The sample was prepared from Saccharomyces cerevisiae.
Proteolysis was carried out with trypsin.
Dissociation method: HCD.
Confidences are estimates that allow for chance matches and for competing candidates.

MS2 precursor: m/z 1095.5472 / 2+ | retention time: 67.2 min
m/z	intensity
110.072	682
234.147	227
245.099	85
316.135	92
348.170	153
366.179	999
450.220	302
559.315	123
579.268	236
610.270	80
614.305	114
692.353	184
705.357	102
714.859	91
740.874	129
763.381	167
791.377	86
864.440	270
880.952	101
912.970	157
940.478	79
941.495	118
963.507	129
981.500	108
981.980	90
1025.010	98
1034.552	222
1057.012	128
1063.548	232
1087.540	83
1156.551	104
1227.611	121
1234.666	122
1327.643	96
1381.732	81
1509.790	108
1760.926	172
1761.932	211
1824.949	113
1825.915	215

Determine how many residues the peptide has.
Its length is 20 residues.

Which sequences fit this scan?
{"DLHPM[+15.9949]AQFSIAVTALESESK": "99%"}

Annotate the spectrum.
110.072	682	Imm-H
234.147	227	y2+
245.099	85	PM[+15.9949] internal
316.135	92	PM[+15.9949]A internal
348.170	153	b3-H2O+
366.179	999	b3+
450.220	302	y4+
559.315	123	?
579.268	236	y5+
610.270	80	b5+
614.305	114	b11++
692.353	184	y6+
705.357	102	b13-H2O++
714.859	91	?
740.874	129	b14-H2O++
763.381	167	y7+
791.377	86	?
864.440	270	y8+
880.952	101	?
912.970	157	y17++
940.478	79	?
941.495	118	?
963.507	129	y9+
981.500	108	y18++
981.980	90	?
1025.010	98	?
1034.552	222	y10+
1057.012	128	?
1063.548	232	precursor-CH4SO++
1087.540	83	?
1156.551	104	b10+
1227.611	121	b11+
1234.666	122	y12+
1327.643	96	?
1381.732	81	y13+
1509.790	108	y14+
1760.926	172	y17-CH4SO+
1761.932	211	y17-CH4SO+ M+1
1824.949	113	?
1825.915	215	?

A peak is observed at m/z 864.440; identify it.
That peak, m/z 864.440, is y8+: the last 8 residues (TALESESK), charge 1+.